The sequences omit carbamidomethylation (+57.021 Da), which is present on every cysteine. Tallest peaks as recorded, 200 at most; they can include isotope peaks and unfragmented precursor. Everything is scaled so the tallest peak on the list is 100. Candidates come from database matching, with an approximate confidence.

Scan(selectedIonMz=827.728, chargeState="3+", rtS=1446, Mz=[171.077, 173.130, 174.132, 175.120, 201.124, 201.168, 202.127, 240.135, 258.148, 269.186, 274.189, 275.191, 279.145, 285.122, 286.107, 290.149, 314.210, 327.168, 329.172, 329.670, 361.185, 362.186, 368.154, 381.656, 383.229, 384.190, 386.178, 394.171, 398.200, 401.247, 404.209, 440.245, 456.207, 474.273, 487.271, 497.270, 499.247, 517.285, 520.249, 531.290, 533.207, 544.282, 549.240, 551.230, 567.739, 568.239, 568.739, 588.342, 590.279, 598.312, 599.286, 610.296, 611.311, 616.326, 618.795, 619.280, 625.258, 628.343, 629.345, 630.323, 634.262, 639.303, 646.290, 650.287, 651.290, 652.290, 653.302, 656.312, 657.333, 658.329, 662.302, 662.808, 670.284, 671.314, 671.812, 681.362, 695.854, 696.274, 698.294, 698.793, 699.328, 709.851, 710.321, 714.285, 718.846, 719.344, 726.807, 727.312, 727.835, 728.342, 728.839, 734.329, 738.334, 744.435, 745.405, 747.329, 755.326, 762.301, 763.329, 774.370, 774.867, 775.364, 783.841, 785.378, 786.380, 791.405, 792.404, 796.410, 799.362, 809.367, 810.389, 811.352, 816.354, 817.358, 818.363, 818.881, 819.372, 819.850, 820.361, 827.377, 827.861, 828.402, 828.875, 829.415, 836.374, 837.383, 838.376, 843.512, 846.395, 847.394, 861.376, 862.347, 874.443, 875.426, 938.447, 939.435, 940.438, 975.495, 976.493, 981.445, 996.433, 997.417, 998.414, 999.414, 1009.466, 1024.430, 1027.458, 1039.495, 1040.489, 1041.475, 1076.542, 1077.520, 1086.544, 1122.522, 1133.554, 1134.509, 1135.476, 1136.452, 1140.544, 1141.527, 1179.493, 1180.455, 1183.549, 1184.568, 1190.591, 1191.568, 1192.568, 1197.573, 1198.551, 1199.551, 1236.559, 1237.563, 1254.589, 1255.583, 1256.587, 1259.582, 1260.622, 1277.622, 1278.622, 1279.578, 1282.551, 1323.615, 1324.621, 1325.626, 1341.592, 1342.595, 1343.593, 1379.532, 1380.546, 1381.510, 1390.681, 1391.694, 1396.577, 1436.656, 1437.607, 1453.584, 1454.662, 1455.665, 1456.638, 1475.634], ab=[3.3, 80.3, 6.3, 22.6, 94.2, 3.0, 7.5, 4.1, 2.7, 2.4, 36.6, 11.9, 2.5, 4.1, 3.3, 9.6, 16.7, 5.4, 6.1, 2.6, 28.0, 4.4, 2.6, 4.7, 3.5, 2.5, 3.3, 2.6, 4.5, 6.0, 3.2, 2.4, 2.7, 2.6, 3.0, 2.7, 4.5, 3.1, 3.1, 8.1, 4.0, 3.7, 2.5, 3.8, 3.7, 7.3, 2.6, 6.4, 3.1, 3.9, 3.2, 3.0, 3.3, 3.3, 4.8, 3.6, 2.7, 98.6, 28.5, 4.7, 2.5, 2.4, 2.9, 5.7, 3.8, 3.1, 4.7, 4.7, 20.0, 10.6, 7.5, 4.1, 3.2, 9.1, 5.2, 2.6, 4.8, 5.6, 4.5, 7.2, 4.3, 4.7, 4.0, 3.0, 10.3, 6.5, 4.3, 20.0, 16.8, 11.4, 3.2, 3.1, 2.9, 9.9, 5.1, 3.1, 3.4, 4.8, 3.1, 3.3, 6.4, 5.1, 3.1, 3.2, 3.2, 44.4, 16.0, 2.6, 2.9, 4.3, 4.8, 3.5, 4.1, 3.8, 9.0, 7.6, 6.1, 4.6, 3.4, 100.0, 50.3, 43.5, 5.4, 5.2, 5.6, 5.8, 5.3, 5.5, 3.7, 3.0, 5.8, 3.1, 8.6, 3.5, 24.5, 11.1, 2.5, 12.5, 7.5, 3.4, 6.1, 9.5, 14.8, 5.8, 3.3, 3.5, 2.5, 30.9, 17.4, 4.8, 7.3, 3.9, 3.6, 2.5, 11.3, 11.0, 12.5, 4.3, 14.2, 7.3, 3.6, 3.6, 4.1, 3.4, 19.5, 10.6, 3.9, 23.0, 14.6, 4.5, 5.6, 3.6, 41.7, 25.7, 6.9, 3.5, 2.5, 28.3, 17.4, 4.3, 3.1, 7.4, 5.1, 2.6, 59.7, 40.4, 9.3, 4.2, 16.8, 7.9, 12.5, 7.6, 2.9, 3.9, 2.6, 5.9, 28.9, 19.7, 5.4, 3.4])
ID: not identified
Observed mass: 2480.162 Da

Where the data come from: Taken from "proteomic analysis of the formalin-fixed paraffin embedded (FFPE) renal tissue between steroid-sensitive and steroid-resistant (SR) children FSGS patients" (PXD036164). This one is from Homo sapiens. Experimental condition: material: kidney biopsy, formalin-fixed paraffin-embedded; clinical group: focal segmental glomerulosclerosis (children). The proteins had been digested by trypsin. Spectra were recorded on Q Exactive HF using HCD fragmentation.